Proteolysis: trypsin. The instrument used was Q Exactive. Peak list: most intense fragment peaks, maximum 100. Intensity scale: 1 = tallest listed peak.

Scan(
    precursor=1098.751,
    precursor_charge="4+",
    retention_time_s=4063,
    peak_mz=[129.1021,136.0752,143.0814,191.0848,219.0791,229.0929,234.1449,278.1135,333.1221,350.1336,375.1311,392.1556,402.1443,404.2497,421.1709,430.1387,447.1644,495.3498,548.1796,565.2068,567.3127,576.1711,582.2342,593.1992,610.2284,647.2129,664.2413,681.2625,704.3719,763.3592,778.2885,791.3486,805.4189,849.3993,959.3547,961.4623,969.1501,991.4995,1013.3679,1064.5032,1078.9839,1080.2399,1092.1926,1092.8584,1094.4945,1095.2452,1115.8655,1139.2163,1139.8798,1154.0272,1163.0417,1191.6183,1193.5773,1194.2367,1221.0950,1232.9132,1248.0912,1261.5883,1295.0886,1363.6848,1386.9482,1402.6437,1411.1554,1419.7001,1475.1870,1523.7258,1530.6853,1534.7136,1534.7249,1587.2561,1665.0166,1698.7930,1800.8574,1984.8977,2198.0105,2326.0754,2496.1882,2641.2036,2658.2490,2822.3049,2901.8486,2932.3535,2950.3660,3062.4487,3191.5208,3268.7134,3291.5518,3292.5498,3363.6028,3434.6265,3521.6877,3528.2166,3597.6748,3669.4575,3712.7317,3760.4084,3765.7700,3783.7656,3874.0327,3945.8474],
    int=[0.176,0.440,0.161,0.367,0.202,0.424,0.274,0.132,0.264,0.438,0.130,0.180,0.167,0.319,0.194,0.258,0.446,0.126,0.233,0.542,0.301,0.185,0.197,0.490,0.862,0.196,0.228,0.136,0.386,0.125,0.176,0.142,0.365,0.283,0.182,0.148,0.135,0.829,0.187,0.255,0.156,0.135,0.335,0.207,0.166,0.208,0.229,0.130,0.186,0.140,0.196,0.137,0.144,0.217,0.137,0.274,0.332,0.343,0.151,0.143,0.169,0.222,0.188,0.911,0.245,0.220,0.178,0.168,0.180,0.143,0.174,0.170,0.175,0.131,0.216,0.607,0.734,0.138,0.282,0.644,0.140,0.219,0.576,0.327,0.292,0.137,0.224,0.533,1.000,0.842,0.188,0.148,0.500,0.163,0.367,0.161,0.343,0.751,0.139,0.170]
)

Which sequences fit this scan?
SMNNYADYAATQLQYYGLKPDSAEYDGNGTVWTHYAVSK
Reliability: 99%

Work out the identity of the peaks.
129.1021 → y1-H2O+
136.0752 → imm. Y
143.0814 → int(AA)
191.0848 → a2+
219.0791 → b2+
229.0929 → int(NN)
234.1449 → y2+
278.1135 → int(NY)
333.1221 → b3+
350.1336 → int(YAD)
392.1556 → int(NNY)
404.2497 → y4+
421.1709 → int(ADYA)
430.1387 → b4-NH3+
447.1644 → b4+
567.3127 → y5+
582.2342 → a5+
593.1992 → b5-NH3+
610.2284 → b5+
664.2413 → b6-NH3+
681.2625 → b6+
704.3719 → y6+
778.2885 → b7-H2O+
805.4189 → y7+
849.3993 → y15++
959.3547 → b8+
991.4995 → y8+
1013.3679 → b9-NH3+
1094.4945 → prec-NH3++++
1154.0272 → y21-H2O++
1163.0417 → y21++
1191.6183 → y10+
1248.0912 → y23++
1261.5883 → y34+++
1386.9482 → b37+++
1402.6437 → y25-NH3++
1411.1554 → y25++
1419.7001 → y13+
1475.1870 → y26++
1534.7249 → y14+
1587.2561 → y28-NH3++
1984.8977 → y18+
2641.2036 → y24-NH3+
2658.2490 → y24+
2932.3535 → y26-NH3+
3062.4487 → y27+
3291.5518 → y29+
3292.5498 → y29+ isotope
3945.8474 → y35+

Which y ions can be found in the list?
y2, y4, y5, y6, y7, y8, y10, y13, y14, y15, y18, y21, y23, y24, y25, y26, y27, y29, y34 and y35.

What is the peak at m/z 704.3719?
At m/z 704.3719 the ion is y6+, which denotes the last 6 residues (HYAVSK), charge 1+.

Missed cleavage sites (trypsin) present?
No missed sites.

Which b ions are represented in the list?
b2, b3, b4, b5, b6, b8 and b37.